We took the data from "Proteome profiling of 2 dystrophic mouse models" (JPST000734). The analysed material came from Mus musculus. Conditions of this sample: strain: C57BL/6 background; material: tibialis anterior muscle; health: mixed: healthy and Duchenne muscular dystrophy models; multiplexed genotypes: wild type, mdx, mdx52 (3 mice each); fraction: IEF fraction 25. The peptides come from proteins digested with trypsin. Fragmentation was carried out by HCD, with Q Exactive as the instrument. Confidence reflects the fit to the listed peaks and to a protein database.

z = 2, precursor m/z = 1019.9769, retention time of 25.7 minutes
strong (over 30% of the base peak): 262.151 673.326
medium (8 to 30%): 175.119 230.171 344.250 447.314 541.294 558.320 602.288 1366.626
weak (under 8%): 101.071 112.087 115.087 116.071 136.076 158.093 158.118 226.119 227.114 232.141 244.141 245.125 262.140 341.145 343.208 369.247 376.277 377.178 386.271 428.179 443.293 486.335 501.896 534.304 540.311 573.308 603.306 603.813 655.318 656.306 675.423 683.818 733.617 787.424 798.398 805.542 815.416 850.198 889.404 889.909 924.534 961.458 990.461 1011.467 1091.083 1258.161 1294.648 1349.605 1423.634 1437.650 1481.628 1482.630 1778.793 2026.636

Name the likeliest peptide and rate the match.
[TMT6plex]-RGDAGEYLC[Carbamidomethyl]DAPQDSR
Probability: 99%

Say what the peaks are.
immonium Q at 101.071; immonium R-NH3 at 112.087; immonium Y at 136.076; y1-NH3 at 158.093; y1 at 175.119; PQ internal at 226.119; intact tag at 230.171; y2-H2O at 244.141; y2-NH3 at 245.125; y2 at 262.151; PQD internal at 341.145; y3 at 377.178; b1 at 386.271; PQDS internal at 428.179; b2 at 443.293; b3-H2O at 540.311; b3-NH3 at 541.294; b3 at 558.320; y5 at 602.288; y6-H2O at 655.318; y6-NH3 at 656.306; y6 at 673.326; b10(2+) at 683.818; a6 at 787.424; b6-NH3 at 798.398; b6 at 815.416; b14(2+) at 889.404; b14(2+)+i at 889.909; b7-NH3 at 961.458; prec-NH3(2+) at 1011.467; b10-NH3 at 1349.605; b10 at 1366.626; b11 at 1437.650; y13 at 1481.628

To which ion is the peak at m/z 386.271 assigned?
The peak at m/z 386.271 belongs to b1, i.e. the first residue (R), charge 1+.

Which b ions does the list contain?
b1, b2, b3, b6, b10, b11 and b14.

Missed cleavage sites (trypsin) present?
The enzyme failed to cut after R1, giving a count of 1.